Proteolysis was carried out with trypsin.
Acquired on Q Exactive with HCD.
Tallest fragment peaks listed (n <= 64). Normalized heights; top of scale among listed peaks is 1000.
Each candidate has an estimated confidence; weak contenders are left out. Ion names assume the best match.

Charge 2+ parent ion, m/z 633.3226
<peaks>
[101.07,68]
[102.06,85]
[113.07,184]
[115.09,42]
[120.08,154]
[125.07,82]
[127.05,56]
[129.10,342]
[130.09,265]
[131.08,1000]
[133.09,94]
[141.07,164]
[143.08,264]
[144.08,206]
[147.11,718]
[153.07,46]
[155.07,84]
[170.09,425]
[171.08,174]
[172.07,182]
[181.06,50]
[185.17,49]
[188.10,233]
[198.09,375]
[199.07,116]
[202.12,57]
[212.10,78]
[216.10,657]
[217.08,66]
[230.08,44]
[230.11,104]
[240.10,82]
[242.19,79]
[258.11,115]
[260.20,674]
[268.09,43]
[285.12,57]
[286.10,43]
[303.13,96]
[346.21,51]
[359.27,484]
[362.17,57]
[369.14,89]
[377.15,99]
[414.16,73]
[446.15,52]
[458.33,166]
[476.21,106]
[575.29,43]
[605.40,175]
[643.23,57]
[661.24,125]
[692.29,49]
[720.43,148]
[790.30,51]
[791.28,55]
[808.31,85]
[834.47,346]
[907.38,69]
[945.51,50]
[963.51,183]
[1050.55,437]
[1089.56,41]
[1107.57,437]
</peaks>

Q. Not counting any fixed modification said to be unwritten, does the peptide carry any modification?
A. Yes. What should be reported: carbamidomethylation on the N-terminus.

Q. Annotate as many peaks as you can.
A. 102.06 Imm-E | 120.08 Imm-F | 129.10 y1-18 | 130.09 y1-17 | 131.08 a1 | 147.11 y1 | 188.10 a2 | 198.09 b2-18 | 199.07 internal-SE-18 | 216.10 b2 | 217.08 internal-SE | 230.08 internal-ND | 242.19 y2-18 | 260.20 y2 | 285.12 b3-18 | 303.13 b3 | 346.21 internal-FVV | 359.27 y3 | 362.17 internal-DFV | 377.15 internal-NDF | 414.16 b4-18 | 446.15 internal-SEND | 458.33 y4 | 476.21 internal-NDFV | 605.40 y5 | 643.23 b6-18 | 661.24 b6 | 720.43 y6 | 790.30 b7-18 | 808.31 b7 | 834.47 y7 | 907.38 b8 | 945.51 y8-18 | 963.51 y8 | 1050.55 y9 | 1089.56 y10-18 | 1107.57 y10

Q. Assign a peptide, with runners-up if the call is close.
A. [Carbamidomethyl]-TGSENDFVVLK
Assignment confidence: 85%
Lower-ranked matches: something else (prob. 15%)

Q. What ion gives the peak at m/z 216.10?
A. Peak m/z 216.10 -> b2: the first 2 residues (TG), charge 1+.